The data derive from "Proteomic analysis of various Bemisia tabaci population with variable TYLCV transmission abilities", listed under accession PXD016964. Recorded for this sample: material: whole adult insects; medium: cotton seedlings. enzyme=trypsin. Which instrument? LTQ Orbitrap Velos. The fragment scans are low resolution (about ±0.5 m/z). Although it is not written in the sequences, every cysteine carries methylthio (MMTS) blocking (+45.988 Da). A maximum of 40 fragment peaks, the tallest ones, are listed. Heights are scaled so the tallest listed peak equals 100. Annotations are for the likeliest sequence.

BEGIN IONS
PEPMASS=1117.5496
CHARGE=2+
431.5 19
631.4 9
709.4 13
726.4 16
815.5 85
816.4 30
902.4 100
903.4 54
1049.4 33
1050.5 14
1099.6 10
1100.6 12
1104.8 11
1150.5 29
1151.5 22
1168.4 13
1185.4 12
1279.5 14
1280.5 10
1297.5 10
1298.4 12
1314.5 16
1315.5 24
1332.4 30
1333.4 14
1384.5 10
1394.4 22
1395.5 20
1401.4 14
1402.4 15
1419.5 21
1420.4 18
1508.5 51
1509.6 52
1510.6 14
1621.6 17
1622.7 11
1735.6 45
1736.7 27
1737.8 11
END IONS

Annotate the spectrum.
y7 or y13-H2O^2	631.4
b7-NH3	709.4
b7	726.4
y9	815.5
y9 iso1	816.4
y10	902.4
y10 iso1	903.4
y11	1049.4
y11 iso1	1050.5
y12	1150.5
y12 iso1	1151.5
b11-NH3	1168.4
b11	1185.4
y13	1279.5
y13 iso1	1280.5
b12-H2O	1314.5
b12-NH3	1315.5
b12	1332.4
b12 iso1	1333.4
y14	1394.4
y14 iso1	1395.5
b13-H2O	1401.4
b13-NH3	1402.4
b13	1419.5
b13 iso1	1420.4
y15	1508.5
y15 iso1	1509.6
y16	1621.6
y16 iso1	1622.7
y17	1735.6
y17 iso1	1736.7

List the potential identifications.
- DGVNININDETFSPSSIGGAVK, secure

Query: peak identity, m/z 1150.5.
Ion: y12. m/z: 1150.5. Corresponds to the last 12 residues (TFSPSSIGGAVK), charge 1+.

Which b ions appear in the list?
b7, b11, b12 and b13.

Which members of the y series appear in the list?
y9, y10, y11, y12, y13, y14, y15, y16 and y17.